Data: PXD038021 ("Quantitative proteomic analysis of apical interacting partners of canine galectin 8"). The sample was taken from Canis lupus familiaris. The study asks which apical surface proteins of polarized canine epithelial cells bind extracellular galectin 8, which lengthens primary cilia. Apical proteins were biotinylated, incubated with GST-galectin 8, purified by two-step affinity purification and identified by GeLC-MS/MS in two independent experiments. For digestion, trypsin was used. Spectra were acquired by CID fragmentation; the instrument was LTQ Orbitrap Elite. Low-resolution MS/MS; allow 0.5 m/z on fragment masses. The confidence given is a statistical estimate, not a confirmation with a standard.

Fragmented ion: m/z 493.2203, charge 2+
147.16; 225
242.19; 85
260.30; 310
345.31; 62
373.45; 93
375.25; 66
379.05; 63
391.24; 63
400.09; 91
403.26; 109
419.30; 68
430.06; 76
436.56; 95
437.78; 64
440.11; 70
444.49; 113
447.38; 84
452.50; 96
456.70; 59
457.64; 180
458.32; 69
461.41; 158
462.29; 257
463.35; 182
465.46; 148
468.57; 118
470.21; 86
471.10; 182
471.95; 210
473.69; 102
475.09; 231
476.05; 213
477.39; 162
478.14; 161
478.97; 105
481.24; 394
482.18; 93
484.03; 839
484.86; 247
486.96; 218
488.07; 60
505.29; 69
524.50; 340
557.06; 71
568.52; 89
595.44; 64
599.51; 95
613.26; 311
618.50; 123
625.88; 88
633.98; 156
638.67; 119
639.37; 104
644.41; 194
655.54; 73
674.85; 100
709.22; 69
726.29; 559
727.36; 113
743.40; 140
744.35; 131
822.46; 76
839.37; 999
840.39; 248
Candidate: QDM(+15.99)AC(+47.98)LLK, 0.90
Matched intensity: 41%
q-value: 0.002
Order not shown by the fragments: Q1-M3
Annotation: y1 at 147.16; y2 at 260.30; y3 at 373.45; y4 at 524.50; y5 at 595.44; b3 at 391.24; b4 at 462.29; b5 at 613.26; b6 at 726.29; b7 at 839.37; y2-H2O at 242.19; b6-NH3 at 709.22; b7-NH3 at 822.46; prec-H2O^2 at 484.03; b6+i at 727.36